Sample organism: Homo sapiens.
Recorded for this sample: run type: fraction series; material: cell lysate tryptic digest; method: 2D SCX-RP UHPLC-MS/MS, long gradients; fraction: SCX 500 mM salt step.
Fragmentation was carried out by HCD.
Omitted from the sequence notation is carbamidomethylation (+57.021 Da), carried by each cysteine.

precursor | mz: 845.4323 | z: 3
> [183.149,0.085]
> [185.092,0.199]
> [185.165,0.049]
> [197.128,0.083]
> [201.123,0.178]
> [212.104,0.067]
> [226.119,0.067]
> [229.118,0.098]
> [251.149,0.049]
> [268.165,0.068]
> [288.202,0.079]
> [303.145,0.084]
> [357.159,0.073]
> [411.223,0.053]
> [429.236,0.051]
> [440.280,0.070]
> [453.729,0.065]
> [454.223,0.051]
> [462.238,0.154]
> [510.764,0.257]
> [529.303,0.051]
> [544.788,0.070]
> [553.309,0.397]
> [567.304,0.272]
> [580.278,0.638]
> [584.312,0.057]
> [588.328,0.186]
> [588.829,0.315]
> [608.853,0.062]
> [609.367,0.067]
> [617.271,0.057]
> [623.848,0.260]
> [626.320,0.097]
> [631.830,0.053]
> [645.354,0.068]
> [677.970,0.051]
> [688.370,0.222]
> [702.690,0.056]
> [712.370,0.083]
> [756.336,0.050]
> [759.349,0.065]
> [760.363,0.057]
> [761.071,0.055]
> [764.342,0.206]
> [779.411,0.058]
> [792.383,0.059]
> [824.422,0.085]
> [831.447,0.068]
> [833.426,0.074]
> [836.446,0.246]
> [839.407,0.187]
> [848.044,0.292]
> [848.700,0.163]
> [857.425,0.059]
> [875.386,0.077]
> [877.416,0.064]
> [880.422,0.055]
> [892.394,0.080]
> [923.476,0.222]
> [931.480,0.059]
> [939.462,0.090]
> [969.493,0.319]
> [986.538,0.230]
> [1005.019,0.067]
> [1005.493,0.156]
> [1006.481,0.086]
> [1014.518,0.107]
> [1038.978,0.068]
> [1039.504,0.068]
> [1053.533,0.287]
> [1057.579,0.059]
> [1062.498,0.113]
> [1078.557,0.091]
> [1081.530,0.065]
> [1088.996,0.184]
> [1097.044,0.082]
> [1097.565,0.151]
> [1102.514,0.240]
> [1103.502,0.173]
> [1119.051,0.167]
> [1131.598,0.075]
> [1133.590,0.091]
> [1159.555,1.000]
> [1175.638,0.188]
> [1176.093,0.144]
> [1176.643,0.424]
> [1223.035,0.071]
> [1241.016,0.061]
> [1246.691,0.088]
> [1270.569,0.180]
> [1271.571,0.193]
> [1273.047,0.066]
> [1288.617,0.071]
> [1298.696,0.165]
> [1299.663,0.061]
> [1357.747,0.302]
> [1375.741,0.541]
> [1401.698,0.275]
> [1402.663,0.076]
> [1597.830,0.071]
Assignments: y2 +HF at 303.145 | y6 at 764.342 | y7 +Q at 892.394 | y8 +I at 1005.493 | y9 +G at 1062.498 | y10 +P at 1159.555 | y10(2+) at 580.278 | y11 +E at 1288.617 | y12 +L at 1401.698 | y20(2+) at 1119.051 | b2 +SP at 185.092 | b7 at 712.370 | b9 +PN at 923.476 | b9(2+) at 462.238 | b10(2+) +P at 510.764 | b11 +I at 1133.590 | b11(2+) at 567.304 | b12 +L at 1246.691 | b12(2+) at 623.848 | b13 +E at 1375.741 | b13(2+) at 688.370 | y7-NH3 at 875.386 | y11-H2O at 1270.569 | y11-NH3 at 1271.571 | y19-H2O(2+) at 1081.530 | b9-NH3(2+) at 453.729 | b13-H2O at 1357.747 | b22-H2O(2+) at 1176.093 | int. PN at 212.104 | int. PLG at 268.165
Proposed peptide: SPLGNSRPNPILEPGIQSCLTHF - very strong
Theoretical neutral mass: 2533.2747 Da
Measured neutral mass: 2533.275 Da
Order taken from the database: S1-P2, G4-R7, P8-N9, S18-T21, H22-F23